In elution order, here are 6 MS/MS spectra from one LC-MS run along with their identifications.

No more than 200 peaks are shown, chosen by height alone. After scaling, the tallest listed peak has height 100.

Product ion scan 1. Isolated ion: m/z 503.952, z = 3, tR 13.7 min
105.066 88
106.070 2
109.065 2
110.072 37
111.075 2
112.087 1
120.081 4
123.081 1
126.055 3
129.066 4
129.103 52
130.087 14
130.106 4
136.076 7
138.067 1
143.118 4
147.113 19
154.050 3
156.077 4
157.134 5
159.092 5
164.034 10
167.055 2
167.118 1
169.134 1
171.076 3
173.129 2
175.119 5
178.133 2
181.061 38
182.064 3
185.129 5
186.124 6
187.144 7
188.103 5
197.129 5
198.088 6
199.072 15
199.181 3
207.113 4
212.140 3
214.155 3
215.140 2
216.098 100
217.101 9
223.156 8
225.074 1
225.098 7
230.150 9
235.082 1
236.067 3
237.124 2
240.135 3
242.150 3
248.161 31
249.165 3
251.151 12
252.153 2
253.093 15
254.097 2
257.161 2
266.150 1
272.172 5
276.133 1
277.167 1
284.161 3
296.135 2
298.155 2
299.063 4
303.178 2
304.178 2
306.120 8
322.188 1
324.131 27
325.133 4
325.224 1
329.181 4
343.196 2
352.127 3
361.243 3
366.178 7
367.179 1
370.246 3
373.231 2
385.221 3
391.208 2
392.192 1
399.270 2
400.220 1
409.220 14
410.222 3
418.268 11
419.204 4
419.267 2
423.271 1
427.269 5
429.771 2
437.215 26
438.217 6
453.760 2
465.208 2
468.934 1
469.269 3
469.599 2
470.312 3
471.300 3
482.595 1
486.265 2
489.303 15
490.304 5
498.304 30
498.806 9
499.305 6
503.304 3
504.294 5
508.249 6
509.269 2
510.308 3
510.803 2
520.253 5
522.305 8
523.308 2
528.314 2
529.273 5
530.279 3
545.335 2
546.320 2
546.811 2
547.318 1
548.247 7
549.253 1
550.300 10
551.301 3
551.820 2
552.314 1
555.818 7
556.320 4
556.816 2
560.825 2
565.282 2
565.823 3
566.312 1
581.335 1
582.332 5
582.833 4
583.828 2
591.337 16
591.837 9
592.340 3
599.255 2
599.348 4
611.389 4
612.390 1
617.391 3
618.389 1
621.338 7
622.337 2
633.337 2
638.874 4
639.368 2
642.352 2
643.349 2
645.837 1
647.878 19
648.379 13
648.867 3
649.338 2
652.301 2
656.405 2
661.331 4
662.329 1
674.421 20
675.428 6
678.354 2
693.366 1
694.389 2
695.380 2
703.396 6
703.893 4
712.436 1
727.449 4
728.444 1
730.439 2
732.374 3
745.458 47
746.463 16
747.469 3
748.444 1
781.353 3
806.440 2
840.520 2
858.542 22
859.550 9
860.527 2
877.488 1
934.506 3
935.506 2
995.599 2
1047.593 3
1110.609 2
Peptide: SQIADHLAGKAGITK (confident)
Organism: Nitrospira moscoviensis
Peak annotations: 110.072 -> H immonium, 111.075 -> H immonium M+1, 129.066 -> internal AG, 129.103 -> y1-H2O, 130.087 -> y1-NH3, 130.106 -> y1-H2O M+1, 147.113 -> y1, 157.134 -> internal IA-CO, 185.129 -> internal IA, 186.124 -> internal GK, 187.144 -> internal IT-CO, 188.103 -> a2, 197.129 -> internal IT-H2O, 198.088 -> b2-H2O, 199.072 -> b2-NH3, 214.155 -> internal QI-CO, 215.140 -> internal IT, 216.098 -> b2, 217.101 -> b2 M+1, 223.156 -> internal HL-CO, 225.098 -> internal DH-CO, 230.150 -> y2-H2O, 242.150 -> internal QI, 248.161 -> y2, 249.165 -> y2 M+1, 251.151 -> internal HL, 252.153 -> internal HL M+1, 253.093 -> internal DH, 254.097 -> internal DH M+1, 257.161 -> internal AGK, 322.188 -> internal HLA, 324.131 -> internal ADH, 325.133 -> internal ADH M+1, 329.181 -> b3, 343.196 -> internal AGIT, 361.243 -> y3, 366.178 -> internal DHL, 367.179 -> internal DHL M+1, 370.246 -> internal LAGK, 373.231 -> y8++, 400.220 -> b4, 418.268 -> y4, 419.267 -> y4 M+1, 429.771 -> y9++, 437.215 -> internal IADH, 438.217 -> internal IADH M+1, 489.303 -> y5, 490.304 -> y5 M+1, 498.304 -> y10++, 498.806 -> y10++ M+1, 499.305 -> y10++ M+2, 546.811 -> y11-H2O++, 547.318 -> y11-H2O++ M+1, 555.818 -> y11++, 556.320 -> y11++ M+1, 556.816 -> y11++ M+2, 582.332 -> y12-H2O++, 582.833 -> y12-H2O++ M+1, 591.337 -> y12++, 591.837 -> y12++ M+1, 592.340 -> y12++ M+2, 638.874 -> y13-H2O++, 647.878 -> y13++, 648.379 -> y13++ M+1, 652.301 -> b6, 656.405 -> y7-H2O, 674.421 -> y7, 675.428 -> y7 M+1, 703.396 -> y14-NH3++, 703.893 -> y14-NH3++ M+1, 727.449 -> y8-H2O, 745.458 -> y8, 746.463 -> y8 M+1, 747.469 -> y8 M+2, 858.542 -> y9, 859.550 -> y9 M+1, 995.599 -> y10

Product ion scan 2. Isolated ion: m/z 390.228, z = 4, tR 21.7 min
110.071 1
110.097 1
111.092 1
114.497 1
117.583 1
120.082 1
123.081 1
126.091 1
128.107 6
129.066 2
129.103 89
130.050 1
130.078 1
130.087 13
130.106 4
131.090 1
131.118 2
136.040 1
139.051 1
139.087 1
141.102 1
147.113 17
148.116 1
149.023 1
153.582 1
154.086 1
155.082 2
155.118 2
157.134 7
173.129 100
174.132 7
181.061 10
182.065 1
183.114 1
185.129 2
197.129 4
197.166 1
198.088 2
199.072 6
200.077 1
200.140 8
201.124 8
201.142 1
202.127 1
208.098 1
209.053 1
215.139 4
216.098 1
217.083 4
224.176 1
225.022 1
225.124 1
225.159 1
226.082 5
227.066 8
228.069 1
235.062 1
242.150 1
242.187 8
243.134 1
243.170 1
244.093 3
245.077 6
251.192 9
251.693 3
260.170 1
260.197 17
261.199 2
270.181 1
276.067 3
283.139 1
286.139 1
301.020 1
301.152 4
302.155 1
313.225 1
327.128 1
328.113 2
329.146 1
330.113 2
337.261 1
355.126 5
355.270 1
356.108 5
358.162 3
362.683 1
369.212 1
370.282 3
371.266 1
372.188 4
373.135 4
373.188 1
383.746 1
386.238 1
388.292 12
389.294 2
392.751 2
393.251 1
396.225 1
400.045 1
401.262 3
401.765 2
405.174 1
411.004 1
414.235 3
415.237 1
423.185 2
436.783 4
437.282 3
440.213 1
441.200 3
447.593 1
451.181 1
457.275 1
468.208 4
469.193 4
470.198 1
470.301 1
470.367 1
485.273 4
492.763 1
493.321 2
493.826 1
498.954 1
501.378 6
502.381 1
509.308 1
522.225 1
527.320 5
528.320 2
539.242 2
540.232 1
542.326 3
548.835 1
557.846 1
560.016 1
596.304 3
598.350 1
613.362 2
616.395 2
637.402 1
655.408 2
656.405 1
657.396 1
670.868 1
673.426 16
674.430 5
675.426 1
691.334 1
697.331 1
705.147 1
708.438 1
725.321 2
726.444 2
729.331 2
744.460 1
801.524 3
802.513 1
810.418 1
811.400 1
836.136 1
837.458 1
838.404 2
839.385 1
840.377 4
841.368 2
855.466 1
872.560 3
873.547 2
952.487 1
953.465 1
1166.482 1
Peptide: SLQDEIAKGDIKLK (confident)
Organism: Nitrospira moscoviensis
Peak annotations: 129.103 -> y1-H2O, 130.087 -> y1-NH3, 131.090 -> y1-NH3 M+1, 147.113 -> y1, 148.116 -> y1 M+1, 157.134 -> internal IA-CO, 173.129 -> a2, 174.132 -> a2 M+1, 183.114 -> b2-H2O, 185.129 -> internal IA, 200.140 -> internal AK, 201.124 -> b2, 201.142 -> internal AK M+1, 202.127 -> b2 M+1, 215.139 -> internal EI-CO, 216.098 -> internal QD-CO, 217.083 -> internal DE-CO, 225.124 -> internal EI-H2O, 227.066 -> internal DE-H2O, 228.069 -> internal DE-H2O M+1, 242.150 -> internal LQ, 242.187 -> y2-H2O, 243.134 -> internal EI, 243.170 -> y2-NH3, 244.093 -> internal QD, 245.077 -> internal DE, 251.192 -> y4++, 251.693 -> y4++ M+1, 260.197 -> y2, 261.199 -> y2 M+1, 286.139 -> internal GDI, 301.152 -> internal KGD, 302.155 -> internal KGD M+1, 313.225 -> internal IAK, 355.126 -> internal QDE-H2O, 355.270 -> internal IKL, 358.162 -> internal DEI, 370.282 -> y3-H2O, 371.266 -> y3-NH3, 372.188 -> internal AKGD, 373.135 -> internal QDE, 373.188 -> internal AKGD M+1, 388.292 -> y3, 389.294 -> y3 M+1, 392.751 -> y7-NH3++, 393.251 -> y7-NH3++ M+1, 401.262 -> y7++, 401.765 -> y7++ M+1, 414.235 -> internal KGDI, 415.237 -> internal KGDI M+1, 436.783 -> y8++, 437.282 -> y8++ M+1, 470.301 -> internal DIKL, 493.321 -> y9++, 493.826 -> y9++ M+1, 501.378 -> y4, 502.381 -> y4 M+1, 548.835 -> y10-H2O++, 557.846 -> y10++, 655.408 -> y6-H2O, 656.405 -> y6-H2O M+1, 673.426 -> y6, 674.430 -> y6 M+1, 801.524 -> y7, 872.560 -> y8

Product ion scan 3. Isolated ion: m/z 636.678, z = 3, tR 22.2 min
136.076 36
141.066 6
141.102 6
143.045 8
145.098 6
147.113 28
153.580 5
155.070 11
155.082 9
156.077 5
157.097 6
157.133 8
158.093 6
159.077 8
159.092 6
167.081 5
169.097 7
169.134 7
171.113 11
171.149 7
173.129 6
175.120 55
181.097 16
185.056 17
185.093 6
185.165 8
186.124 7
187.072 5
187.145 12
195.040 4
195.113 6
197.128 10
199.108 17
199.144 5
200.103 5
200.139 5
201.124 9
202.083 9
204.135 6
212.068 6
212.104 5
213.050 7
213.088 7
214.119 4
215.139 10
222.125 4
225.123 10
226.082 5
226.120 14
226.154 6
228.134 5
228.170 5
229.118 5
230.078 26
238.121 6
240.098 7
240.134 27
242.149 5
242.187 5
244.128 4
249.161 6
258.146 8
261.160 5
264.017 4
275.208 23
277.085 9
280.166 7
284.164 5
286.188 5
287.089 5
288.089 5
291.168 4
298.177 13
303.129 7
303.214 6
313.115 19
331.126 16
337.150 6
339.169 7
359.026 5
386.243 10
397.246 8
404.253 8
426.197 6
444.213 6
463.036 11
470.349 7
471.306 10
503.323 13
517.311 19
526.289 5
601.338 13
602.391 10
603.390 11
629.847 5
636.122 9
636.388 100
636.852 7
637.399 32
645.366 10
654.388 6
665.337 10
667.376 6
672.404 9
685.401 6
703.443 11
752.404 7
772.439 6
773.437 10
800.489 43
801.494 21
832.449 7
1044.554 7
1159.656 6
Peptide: DNTIKLFEM[+15.9949]PTVVEKK (confident)
Organism: Nitrospira moscoviensis
Peak annotations: 147.113 -> y1, 202.083 -> a2, 212.068 -> b2-H2O, 213.050 -> b2-NH3, 230.078 -> b2, 275.208 -> y2, 280.166 -> internal PTV-H2O, 298.177 -> internal PTV, 303.129 -> a3, 313.115 -> b3-H2O, 331.126 -> b3, 386.243 -> y3-H2O, 397.246 -> internal PTVV, 404.253 -> y3, 426.197 -> b4-H2O, 444.213 -> b4, 503.323 -> y4, 526.289 -> internal PTVVE, 602.391 -> y5, 654.388 -> internal PTVVEK, 667.376 -> b6-H2O, 685.401 -> b6, 703.443 -> y6, 800.489 -> y7, 801.494 -> y7 M+1, 832.449 -> b7

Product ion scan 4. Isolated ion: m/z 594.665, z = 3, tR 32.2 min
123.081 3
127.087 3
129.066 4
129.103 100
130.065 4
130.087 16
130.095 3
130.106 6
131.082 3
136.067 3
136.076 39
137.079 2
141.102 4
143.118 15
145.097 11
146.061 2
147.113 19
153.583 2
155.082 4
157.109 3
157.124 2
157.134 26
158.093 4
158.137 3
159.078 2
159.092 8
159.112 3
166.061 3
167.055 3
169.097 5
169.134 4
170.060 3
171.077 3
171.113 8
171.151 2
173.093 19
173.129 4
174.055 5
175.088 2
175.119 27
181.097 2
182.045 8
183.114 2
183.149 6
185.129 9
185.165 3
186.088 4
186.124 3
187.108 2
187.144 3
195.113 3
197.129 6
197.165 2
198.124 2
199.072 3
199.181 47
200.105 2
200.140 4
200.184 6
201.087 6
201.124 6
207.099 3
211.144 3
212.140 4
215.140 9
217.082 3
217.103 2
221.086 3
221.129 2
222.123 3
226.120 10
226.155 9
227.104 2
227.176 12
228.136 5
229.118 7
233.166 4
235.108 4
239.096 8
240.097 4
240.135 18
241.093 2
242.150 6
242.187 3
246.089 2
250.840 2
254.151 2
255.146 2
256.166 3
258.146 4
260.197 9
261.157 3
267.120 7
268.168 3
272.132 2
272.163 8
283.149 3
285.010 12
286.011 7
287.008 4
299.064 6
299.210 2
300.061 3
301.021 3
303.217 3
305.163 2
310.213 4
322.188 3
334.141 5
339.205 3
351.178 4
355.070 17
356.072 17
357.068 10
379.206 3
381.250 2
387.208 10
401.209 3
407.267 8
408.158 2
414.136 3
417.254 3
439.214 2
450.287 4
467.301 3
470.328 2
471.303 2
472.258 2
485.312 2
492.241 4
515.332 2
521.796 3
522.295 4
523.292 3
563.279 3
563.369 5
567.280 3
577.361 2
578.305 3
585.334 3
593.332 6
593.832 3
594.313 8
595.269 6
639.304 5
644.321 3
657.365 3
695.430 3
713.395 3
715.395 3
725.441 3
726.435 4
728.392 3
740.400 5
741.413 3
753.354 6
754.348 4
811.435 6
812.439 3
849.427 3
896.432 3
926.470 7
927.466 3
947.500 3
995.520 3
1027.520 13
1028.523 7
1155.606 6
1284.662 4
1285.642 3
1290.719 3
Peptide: LLTAVEKTDAFADFLK (confident)
Organism: Nitrospira moscoviensis
Peak annotations: 129.103 -> y1-H2O, 130.087 -> y1-NH3, 147.113 -> y1, 199.181 -> a2, 200.184 -> a2 M+1, 227.176 -> b2, 242.187 -> y2-H2O, 260.197 -> y2, 310.213 -> b3-H2O, 381.250 -> b4-H2O, 407.267 -> y3, 521.796 -> b10++, 522.295 -> y4, 578.305 -> y10++, 740.400 -> y6, 811.435 -> y7, 812.439 -> y7 M+1, 926.470 -> y8, 927.466 -> y8 M+1, 1027.520 -> y9, 1028.523 -> y9 M+1, 1155.606 -> y10, 1284.662 -> y11

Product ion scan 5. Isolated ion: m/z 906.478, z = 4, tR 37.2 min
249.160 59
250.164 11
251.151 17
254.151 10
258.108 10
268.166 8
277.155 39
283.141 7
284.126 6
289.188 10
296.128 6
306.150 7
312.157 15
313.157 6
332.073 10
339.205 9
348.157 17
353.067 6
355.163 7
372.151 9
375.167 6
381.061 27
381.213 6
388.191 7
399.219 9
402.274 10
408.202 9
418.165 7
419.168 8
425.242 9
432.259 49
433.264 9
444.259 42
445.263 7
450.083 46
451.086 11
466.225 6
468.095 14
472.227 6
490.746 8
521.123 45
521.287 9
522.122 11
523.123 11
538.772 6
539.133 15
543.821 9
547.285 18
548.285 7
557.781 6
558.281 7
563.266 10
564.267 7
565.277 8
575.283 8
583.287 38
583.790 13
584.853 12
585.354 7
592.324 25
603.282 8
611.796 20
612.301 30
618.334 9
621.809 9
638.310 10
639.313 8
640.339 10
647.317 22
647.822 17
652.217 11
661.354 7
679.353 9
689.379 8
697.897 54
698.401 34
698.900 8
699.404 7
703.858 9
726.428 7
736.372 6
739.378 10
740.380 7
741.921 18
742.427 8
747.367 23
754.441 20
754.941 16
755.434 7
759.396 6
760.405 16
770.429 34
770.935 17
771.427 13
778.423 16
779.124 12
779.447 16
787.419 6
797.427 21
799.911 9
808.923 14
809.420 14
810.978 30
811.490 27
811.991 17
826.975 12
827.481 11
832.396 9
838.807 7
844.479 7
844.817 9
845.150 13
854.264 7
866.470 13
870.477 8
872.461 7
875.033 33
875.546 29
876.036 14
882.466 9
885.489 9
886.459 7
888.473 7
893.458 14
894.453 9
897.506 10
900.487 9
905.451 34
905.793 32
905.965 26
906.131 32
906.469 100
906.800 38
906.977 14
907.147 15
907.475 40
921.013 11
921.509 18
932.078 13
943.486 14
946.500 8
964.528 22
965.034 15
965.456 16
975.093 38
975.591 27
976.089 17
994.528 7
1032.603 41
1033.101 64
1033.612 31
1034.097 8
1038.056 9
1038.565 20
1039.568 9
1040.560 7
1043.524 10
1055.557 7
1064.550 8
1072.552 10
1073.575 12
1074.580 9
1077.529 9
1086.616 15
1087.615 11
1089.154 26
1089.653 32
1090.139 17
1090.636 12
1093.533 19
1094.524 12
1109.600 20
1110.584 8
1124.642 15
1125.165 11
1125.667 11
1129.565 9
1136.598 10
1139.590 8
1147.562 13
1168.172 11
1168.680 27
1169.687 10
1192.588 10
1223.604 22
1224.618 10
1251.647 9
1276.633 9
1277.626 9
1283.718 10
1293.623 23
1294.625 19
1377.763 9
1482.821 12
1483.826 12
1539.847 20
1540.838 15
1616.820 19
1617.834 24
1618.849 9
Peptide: HAAQLASVDSNAGALAAFSTSIGPAIDLRDAAGTLAAK (confident)
Organism: Nitrospira moscoviensis
Peak annotations: 258.108 -> internal DAA, 268.166 -> internal IGP, 289.188 -> y3, 339.205 -> internal IGPA, 402.274 -> y4, 408.202 -> b4, 490.746 -> b10++, 521.287 -> b5, 538.772 -> b11-H2O++, 543.821 -> y11++, 583.287 -> b12++, 583.790 -> b12++ M+1, 592.324 -> b6, 603.282 -> b13-NH3++, 611.796 -> b13++, 612.301 -> b13++ M+1, 638.310 -> b14-H2O++, 647.317 -> b14++, 647.822 -> b14++ M+1, 661.354 -> b7-H2O, 679.353 -> b7, 703.858 -> b15++, 739.378 -> b16++, 741.921 -> y15++, 742.427 -> y15++ M+1, 760.405 -> b8-H2O, 770.429 -> y16++, 770.935 -> y16++ M+1, 778.423 -> b8, 826.975 -> y17++, 827.481 -> y17++ M+1, 870.477 -> y18++, 893.458 -> b9, 921.013 -> y19++, 921.509 -> y19++ M+1, 964.528 -> y20++, 965.034 -> y20++ M+1, 1038.056 -> y21++, 1038.565 -> y21++ M+1, 1072.552 -> y34+++, 1073.575 -> y22++, 1086.616 -> y11, 1087.615 -> y11 M+1, 1147.562 -> b12-H2O, 1293.623 -> b14, 1294.625 -> b14 M+1, 1482.821 -> y15, 1483.826 -> y15 M+1, 1539.847 -> y16, 1540.838 -> y16 M+1

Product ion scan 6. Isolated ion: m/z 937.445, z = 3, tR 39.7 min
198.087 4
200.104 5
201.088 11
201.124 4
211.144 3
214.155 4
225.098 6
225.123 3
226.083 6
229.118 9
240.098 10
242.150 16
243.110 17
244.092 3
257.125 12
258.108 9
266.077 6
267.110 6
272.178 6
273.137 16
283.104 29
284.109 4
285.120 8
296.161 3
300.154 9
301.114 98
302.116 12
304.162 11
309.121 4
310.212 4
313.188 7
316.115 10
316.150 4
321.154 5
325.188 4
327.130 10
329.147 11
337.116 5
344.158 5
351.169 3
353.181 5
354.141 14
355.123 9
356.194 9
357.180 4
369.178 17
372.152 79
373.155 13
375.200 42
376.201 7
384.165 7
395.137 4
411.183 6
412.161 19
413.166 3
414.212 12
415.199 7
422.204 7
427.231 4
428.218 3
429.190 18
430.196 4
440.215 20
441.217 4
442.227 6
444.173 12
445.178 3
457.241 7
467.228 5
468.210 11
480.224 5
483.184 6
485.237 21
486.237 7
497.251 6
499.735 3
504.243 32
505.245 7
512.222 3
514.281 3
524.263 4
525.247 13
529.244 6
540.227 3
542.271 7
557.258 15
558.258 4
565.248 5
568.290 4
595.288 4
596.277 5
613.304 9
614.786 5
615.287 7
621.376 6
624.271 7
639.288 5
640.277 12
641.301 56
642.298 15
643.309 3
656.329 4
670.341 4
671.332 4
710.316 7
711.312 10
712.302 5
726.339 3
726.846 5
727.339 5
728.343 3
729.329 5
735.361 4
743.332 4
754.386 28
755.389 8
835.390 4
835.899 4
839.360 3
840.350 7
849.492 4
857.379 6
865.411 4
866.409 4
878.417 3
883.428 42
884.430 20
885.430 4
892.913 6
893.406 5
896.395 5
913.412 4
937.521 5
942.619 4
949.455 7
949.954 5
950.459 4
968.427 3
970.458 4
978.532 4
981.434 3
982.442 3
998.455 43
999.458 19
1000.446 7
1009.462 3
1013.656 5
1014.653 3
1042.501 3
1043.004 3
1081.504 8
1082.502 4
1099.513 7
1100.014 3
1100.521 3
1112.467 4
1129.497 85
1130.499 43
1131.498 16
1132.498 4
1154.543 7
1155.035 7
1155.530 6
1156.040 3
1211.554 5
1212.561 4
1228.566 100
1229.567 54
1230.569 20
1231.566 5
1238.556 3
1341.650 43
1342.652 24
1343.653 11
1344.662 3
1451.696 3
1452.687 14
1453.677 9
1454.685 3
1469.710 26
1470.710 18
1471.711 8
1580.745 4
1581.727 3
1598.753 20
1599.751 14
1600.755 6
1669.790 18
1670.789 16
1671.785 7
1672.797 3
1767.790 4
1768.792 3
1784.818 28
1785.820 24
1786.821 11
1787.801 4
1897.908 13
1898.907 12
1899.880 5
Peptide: DGQALQNWLDAEQIVMDEIHEARE (confident)
Organism: Nitrospira moscoviensis
Peak annotations: 200.104 -> internal QA, 201.088 -> internal AE, 201.124 -> internal LD-CO, 214.155 -> internal LQ-CO, 229.118 -> internal LD, 240.098 -> internal EQ-H2O, 242.150 -> internal LQ, 243.110 -> internal QN, 257.125 -> internal GQA, 258.108 -> internal EQ, 267.110 -> internal HE, 283.104 -> b3-H2O, 284.109 -> b3-H2O M+1, 300.154 -> internal LDA, 301.114 -> b3, 302.116 -> b3 M+1, 304.162 -> y2, 313.188 -> internal QAL, 316.115 -> internal DAE, 321.154 -> y5++, 329.147 -> internal AEQ, 344.158 -> a4, 354.141 -> b4-H2O, 355.123 -> b4-NH3, 356.194 -> internal LQN, 372.152 -> b4, 373.155 -> b4 M+1, 375.200 -> y3, 376.201 -> y3 M+1, 414.212 -> internal NWL, 415.199 -> internal WLD, 427.231 -> internal ALQN, 429.190 -> internal QNW, 430.196 -> internal QNW M+1, 444.173 -> internal DAEQ, 445.178 -> internal DAEQ M+1, 457.241 -> a5, 467.228 -> b5-H2O, 468.210 -> b5-NH3, 485.237 -> b5, 486.237 -> internal WLDA, 499.735 -> y8++, 504.243 -> y4, 505.245 -> y4 M+1, 529.244 -> internal NWLD, 542.271 -> internal LQNW, 565.248 -> y9++, 595.288 -> b6-H2O, 614.786 -> y10++, 615.287 -> y10++ M+1, 624.271 -> y5-NH3, 641.301 -> y5, 642.298 -> y5 M+1, 671.332 -> y11++, 710.316 -> b7-NH3, 726.846 -> y12-NH3++, 727.339 -> b7, 728.343 -> b7 M+1, 735.361 -> y12++, 754.386 -> y6, 755.389 -> y6 M+1, 835.390 -> y14++, 835.899 -> y14++ M+1, 865.411 -> y7-H2O, 866.409 -> y7-H2O M+1, 883.428 -> y7, 884.430 -> y7 M+1, 885.430 -> y7 M+2, 892.913 -> y15++, 896.395 -> b8-NH3, 913.412 -> b8, 949.455 -> y16++, 949.954 -> y16++ M+1, 950.459 -> y16++ M+2, 981.434 -> y8-NH3, 982.442 -> y8-NH3 M+1, 998.455 -> y8, 999.458 -> y8 M+1, 1042.501 -> y17++, 1043.004 -> y17++ M+1, 1099.513 -> y18++, 1100.014 -> y18++ M+1, 1100.521 -> y18++ M+2, 1112.467 -> y9-NH3, 1129.497 -> y9, 1130.499 -> y9 M+1, 1131.498 -> y9 M+2, 1132.498 -> y9 M+3, 1154.543 -> y19-H2O++, 1155.035 -> y19-H2O++ M+1, 1155.530 -> y19-H2O++ M+2, 1156.040 -> y19-H2O++ M+3, 1228.566 -> y10, 1229.567 -> y10 M+1, 1230.569 -> y10 M+2, 1231.566 -> y10 M+3, 1341.650 -> y11, 1342.652 -> y11 M+1, 1343.653 -> y11 M+2, 1344.662 -> y11 M+3, 1451.696 -> y12-H2O, 1452.687 -> y12-NH3, 1469.710 -> y12, 1470.710 -> y12 M+1, 1471.711 -> y12 M+2, 1580.745 -> y13-H2O, 1581.727 -> y13-NH3, 1598.753 -> y13, 1599.751 -> y13 M+1, 1600.755 -> y13 M+2, 1669.790 -> y14, 1670.789 -> y14 M+1, 1671.785 -> y14 M+2, 1672.797 -> y14 M+3, 1767.790 -> y15-NH3, 1768.792 -> y15-NH3 M+1, 1784.818 -> y15, 1785.820 -> y15 M+1, 1786.821 -> y15 M+2, 1897.908 -> y16, 1898.907 -> y16 M+1

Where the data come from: Sample source (organism): Nitrospira moscoviensis. Protein cleavage by trypsin. Analysis was carried out on Q Exactive.